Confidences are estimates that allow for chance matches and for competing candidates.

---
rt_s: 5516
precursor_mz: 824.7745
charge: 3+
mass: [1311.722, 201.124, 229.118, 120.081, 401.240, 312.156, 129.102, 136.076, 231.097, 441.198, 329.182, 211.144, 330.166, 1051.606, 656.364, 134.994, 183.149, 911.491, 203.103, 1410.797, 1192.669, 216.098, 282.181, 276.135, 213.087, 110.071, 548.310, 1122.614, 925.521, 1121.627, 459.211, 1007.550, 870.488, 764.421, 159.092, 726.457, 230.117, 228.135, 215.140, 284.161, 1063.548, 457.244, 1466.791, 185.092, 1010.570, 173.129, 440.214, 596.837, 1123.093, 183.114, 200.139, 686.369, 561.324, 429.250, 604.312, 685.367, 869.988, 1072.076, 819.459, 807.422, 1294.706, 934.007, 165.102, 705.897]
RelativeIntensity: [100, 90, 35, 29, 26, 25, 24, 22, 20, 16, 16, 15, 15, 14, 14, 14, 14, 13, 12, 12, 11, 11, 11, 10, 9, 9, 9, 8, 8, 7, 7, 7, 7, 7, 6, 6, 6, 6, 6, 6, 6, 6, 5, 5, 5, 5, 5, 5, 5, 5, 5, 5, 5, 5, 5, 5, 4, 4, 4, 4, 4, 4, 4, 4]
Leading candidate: DLTEFQTNLVPYPRIHFPLAT (confidence 90%)
Mods: none
Theoretical neutral mass: 2471.2849 Da
Error: +6.8 ppm
Backbone bonds with an ion: 12 of 20
Fragment ions: {"401.240": "y4", "548.310": "y5", "685.367": "y6", "1051.606": "y9", "1311.722": "y11", "656.364": "y11++", "1410.797": "y12", "705.897": "y12++", "819.459": "y14++", "869.988": "y15++", "934.007": "y16++", "1007.550": "y17++", "1072.076": "y18++", "229.118": "b2", "330.166": "b3", "459.211": "b4", "1294.706": "y11-NH3", "1063.548": "y18-NH3++", "312.156": "b3-H2O", "441.198": "b4-H2O", "201.124": "a2", "183.149": "internal PL-CO", "200.139": "internal NL-CO", "203.103": "internal TE-CO", "211.144": "internal PL", "213.087": "internal TE-H2O", "215.140": "internal LT", "216.098": "internal TN", "228.135": "internal NL", "231.097": "internal TE", "276.135": "internal FQ", "282.181": "internal PLA", "329.182": "internal TNL", "429.250": "internal FPLA", "457.244": "internal QTNL", "764.421": "internal PYPRIH", "110.071": "immonium H", "120.081": "immonium F", "136.076": "immonium Y", "870.488": "y15++ M+1"}

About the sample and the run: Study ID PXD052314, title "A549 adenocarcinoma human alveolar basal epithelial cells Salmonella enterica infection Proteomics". Species in the dataset: Escherichia coli and Homo sapiens. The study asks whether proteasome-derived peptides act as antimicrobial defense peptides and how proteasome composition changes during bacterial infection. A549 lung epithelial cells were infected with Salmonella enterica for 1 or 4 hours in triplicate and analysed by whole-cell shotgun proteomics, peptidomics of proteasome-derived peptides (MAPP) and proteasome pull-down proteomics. Recorded for this sample: strain: A549; material: cells. No protease was used to prepare these peptides. MS instrument: Orbitrap Exploris 480 | fragmentation: HCD.